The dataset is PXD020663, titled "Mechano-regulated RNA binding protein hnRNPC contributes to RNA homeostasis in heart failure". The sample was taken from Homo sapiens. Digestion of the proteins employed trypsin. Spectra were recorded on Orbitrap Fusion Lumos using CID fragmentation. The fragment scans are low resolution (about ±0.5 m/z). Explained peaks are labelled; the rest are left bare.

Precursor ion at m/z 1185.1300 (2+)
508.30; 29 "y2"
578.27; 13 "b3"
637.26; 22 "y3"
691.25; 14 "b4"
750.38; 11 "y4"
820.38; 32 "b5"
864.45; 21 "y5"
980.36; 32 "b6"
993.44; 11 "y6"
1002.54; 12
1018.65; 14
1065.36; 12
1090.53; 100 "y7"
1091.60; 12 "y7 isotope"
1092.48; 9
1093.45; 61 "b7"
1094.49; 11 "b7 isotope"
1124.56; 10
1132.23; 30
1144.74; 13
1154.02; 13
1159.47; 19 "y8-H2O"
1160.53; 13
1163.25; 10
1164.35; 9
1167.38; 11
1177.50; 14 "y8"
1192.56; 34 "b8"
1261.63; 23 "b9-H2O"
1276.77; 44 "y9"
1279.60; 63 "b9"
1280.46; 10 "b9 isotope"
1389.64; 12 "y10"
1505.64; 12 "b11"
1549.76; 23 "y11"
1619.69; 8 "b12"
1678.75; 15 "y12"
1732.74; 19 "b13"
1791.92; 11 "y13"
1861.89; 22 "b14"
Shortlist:
1. (+304.21)-SGELEC(+57.02)IVSPENIEGK(+304.21): firm, 99%
PTMs: a TMTpro tag on the N-terminus, carbamidomethylation on C6 and a TMTpro tag on K16
Elemental formula: C89[13C]14H171N21[15N]4O35S
Theoretical neutral mass: 2368.2441 Da
Precursor error: +0.6 ppm
Explained intensity: 82%
Precursor neutral mass: 2368.245 Da
Termini: one end was not made by the enzyme
Residues the ladder does not order: S1-E3, G15-K16